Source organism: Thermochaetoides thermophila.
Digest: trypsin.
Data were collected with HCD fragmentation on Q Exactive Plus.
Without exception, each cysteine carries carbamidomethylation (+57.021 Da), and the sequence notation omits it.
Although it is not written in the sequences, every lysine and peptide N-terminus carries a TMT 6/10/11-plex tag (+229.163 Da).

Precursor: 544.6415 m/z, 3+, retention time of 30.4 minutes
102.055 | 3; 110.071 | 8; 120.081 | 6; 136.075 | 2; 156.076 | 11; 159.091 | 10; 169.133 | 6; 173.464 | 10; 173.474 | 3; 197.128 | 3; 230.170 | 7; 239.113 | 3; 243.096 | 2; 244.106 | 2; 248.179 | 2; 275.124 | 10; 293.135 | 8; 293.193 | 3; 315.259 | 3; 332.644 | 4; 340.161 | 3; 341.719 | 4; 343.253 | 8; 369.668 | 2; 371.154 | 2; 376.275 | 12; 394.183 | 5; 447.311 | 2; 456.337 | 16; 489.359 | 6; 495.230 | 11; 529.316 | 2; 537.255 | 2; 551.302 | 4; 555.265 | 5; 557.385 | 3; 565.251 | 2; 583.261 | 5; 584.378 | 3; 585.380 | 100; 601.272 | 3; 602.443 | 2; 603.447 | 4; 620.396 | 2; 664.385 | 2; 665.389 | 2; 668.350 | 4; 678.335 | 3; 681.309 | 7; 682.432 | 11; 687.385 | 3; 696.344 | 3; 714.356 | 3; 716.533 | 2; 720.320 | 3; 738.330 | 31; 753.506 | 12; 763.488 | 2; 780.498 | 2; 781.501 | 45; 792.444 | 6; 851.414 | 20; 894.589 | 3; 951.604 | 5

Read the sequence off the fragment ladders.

The precursor appears at m/z 544.6415 with charge 3+; its neutral mass is 1630.903 Da.

Series: y; read from: C-terminus; start: water plus a proton (19.018):
y1 156.076: +137.058 = H
y2 293.135: +137.059 = H
y3 394.183: +101.048 = T
y4 495.230: +101.047 = T
y5 681.309: +186.079 = W
y6 738.330: +57.021 = G
y7 851.414: +113.084 = L/I
Last y ion to whole peptide (MH+): 780.50 = unidentified residues

Reading the b ions from the N-terminus, with a proton (1.007) as the start:
b1 343.253: +342.246 = L/I with the terminal +229.16
b2 456.337: +113.084 = L/I
b3 585.380: +129.043 = E
b4 682.432: +97.052 = P
b5 781.501: +99.069 = V
b6 894.589: +113.088 = L/I
b7 951.604: +57.015 = G

The matched sequence, ILEPVLGWTTHH, has a theoretical mass of 1630.903 Da. The ladders do not distinguish L from I.

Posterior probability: 99%
Labelled peaks:
y1: 156.076
y2: 293.135
y3: 394.183
y4: 495.230
y5: 681.309
y6: 738.330
y6²⁺: 369.668
y7: 851.414
b1: 343.253
b2: 456.337
b3: 585.380
b4: 682.432
b5: 781.501
b6: 894.589
b7: 951.604
y2-H2O: 275.124
y4-H2O²⁺: 239.113
y6-H2O: 720.320
b5-H2O: 763.488
a1: 315.259
a3: 557.385
a5: 753.506
int(PV-CO): 169.133
int(PV): 197.128
int(GW): 244.106
int(TTH): 340.161
imm(E): 102.055
imm(H): 110.071
imm(W): 159.091
cleaved tag: 230.170